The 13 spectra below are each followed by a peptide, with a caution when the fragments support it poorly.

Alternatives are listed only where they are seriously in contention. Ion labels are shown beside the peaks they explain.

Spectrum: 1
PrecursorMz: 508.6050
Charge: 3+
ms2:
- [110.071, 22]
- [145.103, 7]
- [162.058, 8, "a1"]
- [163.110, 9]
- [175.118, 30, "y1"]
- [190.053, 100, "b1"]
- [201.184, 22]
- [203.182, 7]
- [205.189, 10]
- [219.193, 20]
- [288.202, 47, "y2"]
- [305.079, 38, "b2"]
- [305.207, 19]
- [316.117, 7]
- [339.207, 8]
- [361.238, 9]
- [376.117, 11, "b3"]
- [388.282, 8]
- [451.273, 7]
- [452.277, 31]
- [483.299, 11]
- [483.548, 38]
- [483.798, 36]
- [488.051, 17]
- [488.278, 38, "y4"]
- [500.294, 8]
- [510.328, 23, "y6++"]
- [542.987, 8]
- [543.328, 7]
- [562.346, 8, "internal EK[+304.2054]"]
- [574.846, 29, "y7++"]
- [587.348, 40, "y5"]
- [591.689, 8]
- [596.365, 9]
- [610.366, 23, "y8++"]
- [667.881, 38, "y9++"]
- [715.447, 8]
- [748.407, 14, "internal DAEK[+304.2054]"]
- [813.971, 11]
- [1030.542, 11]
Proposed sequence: [+42.0106]-M[+15.9949]DAEK[+304.2054]VAELR [99%]
Chemical formula: C57[13C]7H110N17[15N]O22S; Calculated monoisotopic mass: 1522.7968 Da; Taxon: Phaeodactylum tricornutum

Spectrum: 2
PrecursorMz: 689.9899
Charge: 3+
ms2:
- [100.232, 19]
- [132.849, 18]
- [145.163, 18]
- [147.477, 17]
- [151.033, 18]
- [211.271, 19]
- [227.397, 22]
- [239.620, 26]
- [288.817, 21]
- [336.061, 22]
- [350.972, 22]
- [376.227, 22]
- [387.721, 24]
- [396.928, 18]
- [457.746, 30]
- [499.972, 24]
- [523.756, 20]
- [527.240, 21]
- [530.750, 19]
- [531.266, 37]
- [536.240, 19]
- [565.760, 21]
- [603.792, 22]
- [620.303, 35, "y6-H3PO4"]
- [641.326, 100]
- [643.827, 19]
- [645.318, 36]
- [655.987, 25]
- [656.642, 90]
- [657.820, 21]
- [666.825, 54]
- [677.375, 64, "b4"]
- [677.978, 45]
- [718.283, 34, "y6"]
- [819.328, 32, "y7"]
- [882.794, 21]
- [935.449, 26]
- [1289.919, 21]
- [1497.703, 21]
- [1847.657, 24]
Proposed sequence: [+304.2054]-STPSPSAESTTSAAS[+79.9663]FR [25%] / [+304.2054]-STPSPSAESTTS[+79.9663]AASFR [10%] / [+304.2054]-STPSPS[+79.9663]AESTTSAASFR [10%]
Same sequence; the site is what is uncertain.

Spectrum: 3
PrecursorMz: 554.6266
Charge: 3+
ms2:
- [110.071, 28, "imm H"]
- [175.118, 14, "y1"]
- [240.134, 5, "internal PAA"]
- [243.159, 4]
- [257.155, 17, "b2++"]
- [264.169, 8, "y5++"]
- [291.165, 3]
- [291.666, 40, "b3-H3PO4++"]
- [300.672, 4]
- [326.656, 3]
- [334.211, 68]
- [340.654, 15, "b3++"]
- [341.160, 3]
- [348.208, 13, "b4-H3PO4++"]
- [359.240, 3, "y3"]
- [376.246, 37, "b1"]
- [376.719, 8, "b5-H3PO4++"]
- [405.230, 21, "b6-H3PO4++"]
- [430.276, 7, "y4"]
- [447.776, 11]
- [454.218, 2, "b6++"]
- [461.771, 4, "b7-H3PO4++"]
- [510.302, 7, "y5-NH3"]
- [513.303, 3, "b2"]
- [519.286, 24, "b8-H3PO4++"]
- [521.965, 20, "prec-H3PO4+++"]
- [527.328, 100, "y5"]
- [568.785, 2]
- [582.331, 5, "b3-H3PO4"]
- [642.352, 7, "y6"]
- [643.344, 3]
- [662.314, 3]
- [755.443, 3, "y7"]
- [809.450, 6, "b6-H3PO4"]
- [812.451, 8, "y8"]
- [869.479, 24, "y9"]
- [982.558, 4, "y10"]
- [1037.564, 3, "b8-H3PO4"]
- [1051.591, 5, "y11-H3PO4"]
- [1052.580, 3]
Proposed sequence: [+304.2054]-AHS[+79.9663]LGGLDPAALR [99%]
Chemical formula: C62[13C]7H117N21[15N]O23P; Calculated monoisotopic mass: 1660.8605 Da; Taxon: Phaeodactylum tricornutum

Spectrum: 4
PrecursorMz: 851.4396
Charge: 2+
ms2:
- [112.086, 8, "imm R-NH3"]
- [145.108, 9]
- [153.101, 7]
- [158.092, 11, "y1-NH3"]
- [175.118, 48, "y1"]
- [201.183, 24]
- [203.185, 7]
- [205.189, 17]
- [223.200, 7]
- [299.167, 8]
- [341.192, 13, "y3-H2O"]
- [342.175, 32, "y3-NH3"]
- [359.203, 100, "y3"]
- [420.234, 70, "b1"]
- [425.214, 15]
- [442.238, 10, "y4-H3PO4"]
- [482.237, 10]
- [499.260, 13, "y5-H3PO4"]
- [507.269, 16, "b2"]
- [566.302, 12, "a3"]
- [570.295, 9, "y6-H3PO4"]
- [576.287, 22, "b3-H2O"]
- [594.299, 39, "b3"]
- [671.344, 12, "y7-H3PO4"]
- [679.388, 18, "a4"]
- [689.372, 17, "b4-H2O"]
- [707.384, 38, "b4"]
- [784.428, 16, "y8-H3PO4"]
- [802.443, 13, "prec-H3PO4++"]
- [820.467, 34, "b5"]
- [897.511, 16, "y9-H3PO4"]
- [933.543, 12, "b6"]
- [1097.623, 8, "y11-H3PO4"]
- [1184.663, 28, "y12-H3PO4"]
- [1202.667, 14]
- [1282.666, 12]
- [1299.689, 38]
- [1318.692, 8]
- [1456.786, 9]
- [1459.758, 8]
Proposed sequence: [+304.2054]-DSSILLTAGT[+79.9663]PSR [98%]
Chemical formula: C62[13C]7H121N19[15N]O27P; Calculated monoisotopic mass: 1700.8653 Da; Taxon: Phaeodactylum tricornutum

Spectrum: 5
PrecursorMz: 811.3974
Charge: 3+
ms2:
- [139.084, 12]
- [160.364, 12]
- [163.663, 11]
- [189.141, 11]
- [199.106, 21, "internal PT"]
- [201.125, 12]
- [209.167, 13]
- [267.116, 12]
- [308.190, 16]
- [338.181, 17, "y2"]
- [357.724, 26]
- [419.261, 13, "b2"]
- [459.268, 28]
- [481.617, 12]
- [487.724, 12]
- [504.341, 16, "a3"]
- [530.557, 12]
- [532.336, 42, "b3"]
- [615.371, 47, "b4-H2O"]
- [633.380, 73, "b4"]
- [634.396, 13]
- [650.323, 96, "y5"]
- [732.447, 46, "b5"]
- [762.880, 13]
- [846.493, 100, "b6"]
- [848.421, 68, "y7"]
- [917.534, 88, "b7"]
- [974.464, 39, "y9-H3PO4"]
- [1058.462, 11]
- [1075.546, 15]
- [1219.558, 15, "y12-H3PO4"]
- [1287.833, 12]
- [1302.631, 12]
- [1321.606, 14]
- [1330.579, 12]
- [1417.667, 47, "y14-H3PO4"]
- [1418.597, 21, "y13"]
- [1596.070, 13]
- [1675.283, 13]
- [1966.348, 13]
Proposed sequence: [+304.2054]-GGLTVNAPTSGTGS[+79.9663]PTPTNYR [95%]
Chemical formula: C93[13C]7H163N29[15N]O38P; Calculated monoisotopic mass: 2431.1687 Da; Taxon: Phaeodactylum tricornutum

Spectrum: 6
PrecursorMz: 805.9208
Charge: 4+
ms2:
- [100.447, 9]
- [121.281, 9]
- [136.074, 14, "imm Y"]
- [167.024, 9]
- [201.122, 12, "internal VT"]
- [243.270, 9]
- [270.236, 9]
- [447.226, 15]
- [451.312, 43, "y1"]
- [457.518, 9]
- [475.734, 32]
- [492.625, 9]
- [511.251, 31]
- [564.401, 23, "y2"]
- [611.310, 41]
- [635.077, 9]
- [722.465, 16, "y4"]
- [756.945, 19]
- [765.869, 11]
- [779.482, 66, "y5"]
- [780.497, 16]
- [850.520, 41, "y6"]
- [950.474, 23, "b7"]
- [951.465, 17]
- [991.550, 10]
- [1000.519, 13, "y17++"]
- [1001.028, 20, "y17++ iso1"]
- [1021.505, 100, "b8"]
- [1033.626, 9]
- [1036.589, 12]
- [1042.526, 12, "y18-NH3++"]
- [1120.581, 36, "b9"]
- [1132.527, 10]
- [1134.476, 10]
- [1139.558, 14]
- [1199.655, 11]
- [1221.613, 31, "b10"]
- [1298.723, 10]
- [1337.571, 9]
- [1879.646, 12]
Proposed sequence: [+304.2054]-TATADEGAVTPETETGSVYSVAGGTIK[+304.2054] [90%]
Chemical formula: C124[13C]14H226N34[15N]2O51; Calculated monoisotopic mass: 3219.6608 Da; Taxon: Phaeodactylum tricornutum

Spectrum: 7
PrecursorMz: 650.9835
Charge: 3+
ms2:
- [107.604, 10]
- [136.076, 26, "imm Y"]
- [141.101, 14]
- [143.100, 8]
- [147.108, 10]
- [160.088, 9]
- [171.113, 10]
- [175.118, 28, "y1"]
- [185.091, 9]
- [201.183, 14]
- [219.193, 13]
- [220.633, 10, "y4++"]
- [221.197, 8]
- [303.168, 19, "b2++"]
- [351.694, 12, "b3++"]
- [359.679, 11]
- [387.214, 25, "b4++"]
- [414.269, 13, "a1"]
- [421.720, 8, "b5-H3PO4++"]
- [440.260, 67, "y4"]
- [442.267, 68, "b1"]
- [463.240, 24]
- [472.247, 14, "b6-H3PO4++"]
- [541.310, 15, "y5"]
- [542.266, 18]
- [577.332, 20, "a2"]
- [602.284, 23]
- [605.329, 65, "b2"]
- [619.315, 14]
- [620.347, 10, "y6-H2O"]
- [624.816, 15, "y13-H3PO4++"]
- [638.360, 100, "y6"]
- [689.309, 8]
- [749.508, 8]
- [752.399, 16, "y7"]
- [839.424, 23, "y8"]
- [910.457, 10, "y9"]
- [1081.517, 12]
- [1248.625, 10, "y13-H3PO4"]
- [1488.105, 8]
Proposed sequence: [+304.2054]-HYPAS[+79.9663]TASNPTPPAR [90%] / [+304.2054]-HYPAST[+79.9663]ASNPTPPAR [10%]
Same sequence; the site is what is uncertain.
Chemical formula: C75[13C]7H128N24[15N]O28P; Calculated monoisotopic mass: 1949.9303 Da; Taxon: Phaeodactylum tricornutum

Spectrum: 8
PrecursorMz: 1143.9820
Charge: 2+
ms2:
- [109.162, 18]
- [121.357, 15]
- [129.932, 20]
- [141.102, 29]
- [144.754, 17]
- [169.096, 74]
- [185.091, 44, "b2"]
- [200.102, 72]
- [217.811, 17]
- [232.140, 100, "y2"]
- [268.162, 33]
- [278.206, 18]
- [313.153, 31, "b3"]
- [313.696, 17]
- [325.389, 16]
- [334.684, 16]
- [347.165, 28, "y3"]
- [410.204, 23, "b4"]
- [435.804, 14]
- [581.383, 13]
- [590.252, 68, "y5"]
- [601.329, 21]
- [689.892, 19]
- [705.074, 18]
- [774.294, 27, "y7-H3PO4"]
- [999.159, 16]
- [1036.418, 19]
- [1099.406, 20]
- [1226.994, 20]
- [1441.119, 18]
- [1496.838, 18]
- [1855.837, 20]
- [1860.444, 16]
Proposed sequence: [+42.0106]-AAQPAVSQGSTLFDS[+79.9663]DNEDGR [85%]
Chemical formula: C90H140N27O41P; Calculated monoisotopic mass: 2285.9438 Da; Taxon: Phaeodactylum tricornutum

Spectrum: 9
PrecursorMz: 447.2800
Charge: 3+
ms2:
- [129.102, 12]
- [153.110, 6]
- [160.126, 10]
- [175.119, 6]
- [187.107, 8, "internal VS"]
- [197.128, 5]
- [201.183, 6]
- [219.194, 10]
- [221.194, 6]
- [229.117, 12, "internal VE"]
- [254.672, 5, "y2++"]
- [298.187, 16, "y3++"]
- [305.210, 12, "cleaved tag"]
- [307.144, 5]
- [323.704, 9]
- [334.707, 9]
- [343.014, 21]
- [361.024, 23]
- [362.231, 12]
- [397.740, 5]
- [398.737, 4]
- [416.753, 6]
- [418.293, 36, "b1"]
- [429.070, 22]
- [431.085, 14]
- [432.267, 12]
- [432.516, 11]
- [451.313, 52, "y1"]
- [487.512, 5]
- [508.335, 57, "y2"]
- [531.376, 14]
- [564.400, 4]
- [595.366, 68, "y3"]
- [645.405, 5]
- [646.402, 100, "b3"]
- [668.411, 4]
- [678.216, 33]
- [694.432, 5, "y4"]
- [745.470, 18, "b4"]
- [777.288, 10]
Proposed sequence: [+304.2054]-LVEVSGK[+304.2054] [90%]
Chemical formula: C46[13C]14H106N14[15N]2O17; Calculated monoisotopic mass: 1338.8332 Da; Taxon: Phaeodactylum tricornutum

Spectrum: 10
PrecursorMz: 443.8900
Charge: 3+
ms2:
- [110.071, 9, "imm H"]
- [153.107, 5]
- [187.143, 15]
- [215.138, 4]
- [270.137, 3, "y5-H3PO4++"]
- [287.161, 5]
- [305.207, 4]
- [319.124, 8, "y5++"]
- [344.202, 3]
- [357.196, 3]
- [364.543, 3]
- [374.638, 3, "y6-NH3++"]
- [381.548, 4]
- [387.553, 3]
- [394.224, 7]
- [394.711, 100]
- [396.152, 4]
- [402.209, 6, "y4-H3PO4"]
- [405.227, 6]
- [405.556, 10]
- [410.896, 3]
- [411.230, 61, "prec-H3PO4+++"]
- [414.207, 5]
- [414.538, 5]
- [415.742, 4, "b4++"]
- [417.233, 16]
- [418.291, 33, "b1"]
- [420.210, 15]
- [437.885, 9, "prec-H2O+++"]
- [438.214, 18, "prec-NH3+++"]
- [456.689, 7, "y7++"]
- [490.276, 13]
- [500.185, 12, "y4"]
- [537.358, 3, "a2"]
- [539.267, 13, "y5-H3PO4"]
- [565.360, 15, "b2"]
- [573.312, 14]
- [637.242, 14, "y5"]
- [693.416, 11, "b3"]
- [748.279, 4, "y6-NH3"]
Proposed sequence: [+304.2054]-LFQHSRS[+79.9663]A [70%] / [+304.2054]-LFQHS[+79.9663]RSA [20%]
Same sequence; the site is what is uncertain.
Taxon: Phaeodactylum tricornutum

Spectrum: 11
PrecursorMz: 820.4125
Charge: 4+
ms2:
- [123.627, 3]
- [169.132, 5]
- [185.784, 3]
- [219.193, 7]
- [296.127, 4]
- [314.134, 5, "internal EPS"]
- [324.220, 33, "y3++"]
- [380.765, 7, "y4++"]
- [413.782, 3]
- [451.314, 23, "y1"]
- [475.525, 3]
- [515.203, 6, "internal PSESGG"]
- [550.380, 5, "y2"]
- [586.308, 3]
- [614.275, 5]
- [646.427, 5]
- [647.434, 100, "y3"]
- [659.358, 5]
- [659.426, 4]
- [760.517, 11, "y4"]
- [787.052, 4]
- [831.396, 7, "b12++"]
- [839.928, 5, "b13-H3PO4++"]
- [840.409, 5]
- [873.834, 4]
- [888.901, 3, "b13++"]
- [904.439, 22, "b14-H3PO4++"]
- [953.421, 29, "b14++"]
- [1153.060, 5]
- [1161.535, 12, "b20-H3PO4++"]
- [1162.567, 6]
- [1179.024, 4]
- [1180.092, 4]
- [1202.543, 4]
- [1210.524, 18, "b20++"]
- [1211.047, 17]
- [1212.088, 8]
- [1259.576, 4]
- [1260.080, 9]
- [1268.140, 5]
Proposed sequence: [+304.2054]-RVVSSGS[+79.9663]LM[+15.9949]ETNDEPSESGGVIPVK[+304.2054] [35%] / [+304.2054]-RVVSSGSLM[+15.9949]ET[+79.9663]NDEPSESGGVIPVK[+304.2054] [25%] / [+304.2054]-RVVSS[+79.9663]GSLM[+15.9949]ETNDEPSESGGVIPVK[+304.2054] [20%] / [+304.2054]-RVVS[+79.9663]SGSLM[+15.9949]ETNDEPSESGGVIPVK[+304.2054] [15%]
Same sequence; the site is what is uncertain.
Taxon: Phaeodactylum tricornutum

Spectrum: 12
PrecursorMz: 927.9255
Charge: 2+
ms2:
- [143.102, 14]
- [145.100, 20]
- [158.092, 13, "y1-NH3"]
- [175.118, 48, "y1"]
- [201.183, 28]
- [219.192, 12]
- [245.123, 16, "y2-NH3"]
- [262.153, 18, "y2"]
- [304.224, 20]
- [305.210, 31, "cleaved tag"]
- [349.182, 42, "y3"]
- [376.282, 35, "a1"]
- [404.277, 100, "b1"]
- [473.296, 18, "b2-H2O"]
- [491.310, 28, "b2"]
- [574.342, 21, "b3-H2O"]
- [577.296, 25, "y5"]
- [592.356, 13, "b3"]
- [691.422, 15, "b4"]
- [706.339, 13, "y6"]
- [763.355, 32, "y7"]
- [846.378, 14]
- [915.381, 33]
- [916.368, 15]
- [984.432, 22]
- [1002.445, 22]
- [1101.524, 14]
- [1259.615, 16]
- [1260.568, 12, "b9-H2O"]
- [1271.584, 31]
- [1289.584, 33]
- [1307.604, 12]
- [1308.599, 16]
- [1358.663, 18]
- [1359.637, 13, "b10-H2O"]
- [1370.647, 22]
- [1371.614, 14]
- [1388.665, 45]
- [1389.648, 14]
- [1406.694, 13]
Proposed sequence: [+304.2054]-VSTVSS[+79.9663]M[+15.9949]GEVESSR [50%] / [+304.2054]-VSTVS[+79.9663]SM[+15.9949]GEVESSR [45%]
Same sequence; the site is what is uncertain.
Taxon: Phaeodactylum tricornutum

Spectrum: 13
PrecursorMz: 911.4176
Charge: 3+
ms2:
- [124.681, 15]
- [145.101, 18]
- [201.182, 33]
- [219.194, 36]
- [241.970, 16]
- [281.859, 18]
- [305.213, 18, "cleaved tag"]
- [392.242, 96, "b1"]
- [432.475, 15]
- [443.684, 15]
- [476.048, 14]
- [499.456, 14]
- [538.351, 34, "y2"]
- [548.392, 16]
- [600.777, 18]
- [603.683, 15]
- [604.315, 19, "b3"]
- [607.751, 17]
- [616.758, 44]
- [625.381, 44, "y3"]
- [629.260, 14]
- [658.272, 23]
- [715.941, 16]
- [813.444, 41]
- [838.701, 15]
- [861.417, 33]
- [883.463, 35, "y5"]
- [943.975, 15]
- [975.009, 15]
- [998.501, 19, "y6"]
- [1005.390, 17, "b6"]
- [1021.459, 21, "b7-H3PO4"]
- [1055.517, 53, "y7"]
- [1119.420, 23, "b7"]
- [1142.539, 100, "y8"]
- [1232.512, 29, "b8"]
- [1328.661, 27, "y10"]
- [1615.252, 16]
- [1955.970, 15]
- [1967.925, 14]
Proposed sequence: [+304.2054]-SPDS[+79.9663]SM[+15.9949]NITASVSGDEESSK[+304.2054] [95%]
Chemical formula: C93[13C]14H179N28[15N]2O48PS; Calculated monoisotopic mass: 2731.2357 Da; Taxon: Phaeodactylum tricornutum

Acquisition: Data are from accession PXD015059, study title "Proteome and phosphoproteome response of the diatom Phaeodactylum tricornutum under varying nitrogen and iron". In terms of species, the sample is from Phaeodactylum tricornutum. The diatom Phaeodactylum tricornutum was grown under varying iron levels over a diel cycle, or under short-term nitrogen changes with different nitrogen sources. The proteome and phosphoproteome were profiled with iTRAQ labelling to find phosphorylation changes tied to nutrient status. Proteins were digested with trypsin. Source instrument: LTQ Orbitrap Velos.